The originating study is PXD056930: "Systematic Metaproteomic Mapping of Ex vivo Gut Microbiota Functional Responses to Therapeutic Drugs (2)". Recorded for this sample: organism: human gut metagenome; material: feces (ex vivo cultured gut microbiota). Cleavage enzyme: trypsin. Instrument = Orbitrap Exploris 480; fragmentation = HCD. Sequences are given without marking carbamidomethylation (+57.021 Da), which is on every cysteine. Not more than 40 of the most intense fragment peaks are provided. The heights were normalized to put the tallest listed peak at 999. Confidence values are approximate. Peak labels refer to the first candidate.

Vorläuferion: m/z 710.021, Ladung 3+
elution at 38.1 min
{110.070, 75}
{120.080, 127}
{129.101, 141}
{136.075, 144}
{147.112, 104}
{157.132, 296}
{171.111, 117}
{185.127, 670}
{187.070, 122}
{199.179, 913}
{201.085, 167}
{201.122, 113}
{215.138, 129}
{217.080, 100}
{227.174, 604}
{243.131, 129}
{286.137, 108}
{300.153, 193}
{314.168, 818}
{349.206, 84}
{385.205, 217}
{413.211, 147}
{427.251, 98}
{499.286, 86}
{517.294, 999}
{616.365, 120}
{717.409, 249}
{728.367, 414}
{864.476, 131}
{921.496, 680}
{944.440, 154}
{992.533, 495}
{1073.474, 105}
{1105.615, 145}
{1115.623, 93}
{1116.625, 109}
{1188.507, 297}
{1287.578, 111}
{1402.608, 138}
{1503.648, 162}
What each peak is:
147.112 → y1
413.211 → y3
728.367 → y6
944.440 → y8
1073.474 → y9
1188.507 → y10
1287.578 → y11
1402.608 → y12
1503.648 → y13
227.174 → b2
129.101 → y1-H2O
199.179 → a2
286.137 → internal GEV
300.153 → internal IGE
110.070 → immonium H
120.080 → immonium F
Assignment: ILIGEVTN[Deamidated]VDESEPFAHEK [98%]
Modified residues: deamidation on N8; Molecular formula: C94H146N22O34; Calculated monoisotopic mass: 2127.0372 Da; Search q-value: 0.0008; Observed mass: 2127.041 Da; Residues the ladder does not order: I3-V6, S12-E13, P14-A16, H17-E18